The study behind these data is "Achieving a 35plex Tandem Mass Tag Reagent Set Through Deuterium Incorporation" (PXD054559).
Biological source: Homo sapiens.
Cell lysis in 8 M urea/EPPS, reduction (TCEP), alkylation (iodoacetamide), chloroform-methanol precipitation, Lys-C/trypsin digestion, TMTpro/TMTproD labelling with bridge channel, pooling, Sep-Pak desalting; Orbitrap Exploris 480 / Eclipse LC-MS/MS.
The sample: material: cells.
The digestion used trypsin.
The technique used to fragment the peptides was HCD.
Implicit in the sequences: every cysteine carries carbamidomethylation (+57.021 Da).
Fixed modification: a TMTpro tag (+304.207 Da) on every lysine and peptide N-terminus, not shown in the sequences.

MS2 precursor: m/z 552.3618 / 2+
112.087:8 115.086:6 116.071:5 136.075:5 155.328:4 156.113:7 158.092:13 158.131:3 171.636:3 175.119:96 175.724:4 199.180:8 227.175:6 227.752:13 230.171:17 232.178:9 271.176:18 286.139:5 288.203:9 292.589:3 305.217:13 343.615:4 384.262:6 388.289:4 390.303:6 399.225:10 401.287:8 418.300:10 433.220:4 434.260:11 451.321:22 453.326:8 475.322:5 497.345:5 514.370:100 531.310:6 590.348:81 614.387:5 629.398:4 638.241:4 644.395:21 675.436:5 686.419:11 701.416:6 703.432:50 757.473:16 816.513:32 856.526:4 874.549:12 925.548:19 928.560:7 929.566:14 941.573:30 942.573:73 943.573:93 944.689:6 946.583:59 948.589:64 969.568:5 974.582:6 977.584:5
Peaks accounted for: y1+ +R (175.12), y2+ +L (288.20), y3+ +L (401.29), y4+ +I (514.37), y5+ +D (629.40), y6+ +G (686.42), b1+ +I (418.30), b2+ +G (475.32), b3+ +D (590.35), b4+ +I (703.43), b5+ +L (816.51), y1-NH3+ (158.09), y2-NH3+ (271.18), y3-NH3+ (384.26), y4-NH3+ (497.35), a1+ (390.30), a4+ (675.44), internal-IL-CO (199.18), internal-IL (227.18), internal-GDI (286.14), internal-GDIL (399.23), Imm-R-NH3 (112.09), tag ion (305.22)
Candidates:
#1 IGDILLR (0.99)
Mods: only the fixed ones | Calculated mass: 1102.7035 Da | Explained intensity: 46% | Cleavages seen: 6 of 6 | Protein match: FERM, ARHGEF and pleckstrin domain-containing protein 2 (FARP2, O94887) | Residues: 619-625 | Protein's organism: Homo sapiens | Neutral mass: 1102.709 Da